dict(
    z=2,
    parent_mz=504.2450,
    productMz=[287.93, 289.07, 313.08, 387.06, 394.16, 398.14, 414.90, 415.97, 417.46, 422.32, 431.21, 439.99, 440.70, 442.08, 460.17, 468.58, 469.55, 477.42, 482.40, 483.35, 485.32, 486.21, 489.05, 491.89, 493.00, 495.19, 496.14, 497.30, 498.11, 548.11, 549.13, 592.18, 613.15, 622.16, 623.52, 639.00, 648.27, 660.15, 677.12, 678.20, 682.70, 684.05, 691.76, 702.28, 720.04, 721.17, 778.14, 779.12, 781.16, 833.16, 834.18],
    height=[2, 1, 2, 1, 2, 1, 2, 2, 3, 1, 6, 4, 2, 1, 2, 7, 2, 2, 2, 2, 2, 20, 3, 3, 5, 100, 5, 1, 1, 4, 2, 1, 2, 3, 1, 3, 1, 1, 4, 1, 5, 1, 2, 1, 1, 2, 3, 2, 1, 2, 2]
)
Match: AGTTEEMLR - 0.99
Modifications: none
Molecular formula: C40H70N12O16S
Calculated monoisotopic mass: 1006.4753 Da
Precursor error: +0.1 ppm
Matched intensity: 52%
Cleavages seen: 4 of 8
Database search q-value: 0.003
Neutral mass: 1006.475 Da
Cleavage: one end was not made by the enzyme
Peak identities: p-H2O++ 495.19; y8++ 468.58; y4+ 548.11; y5+ 677.12; y6+ 778.14; y4+ iso1 549.13; y5+ iso1 678.20

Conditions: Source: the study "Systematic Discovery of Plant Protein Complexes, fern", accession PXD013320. Sample: Ceratopteris richardii. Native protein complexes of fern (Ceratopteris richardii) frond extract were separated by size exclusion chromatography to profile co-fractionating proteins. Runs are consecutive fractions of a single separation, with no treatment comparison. Experimental condition: run type: fraction series; material: frond extract; extract: native extract, size exclusion chromatography. Digestion of the proteins employed trypsin. Instrument used: Orbitrap Fusion. The fragment scans are low resolution (about ±0.5 m/z).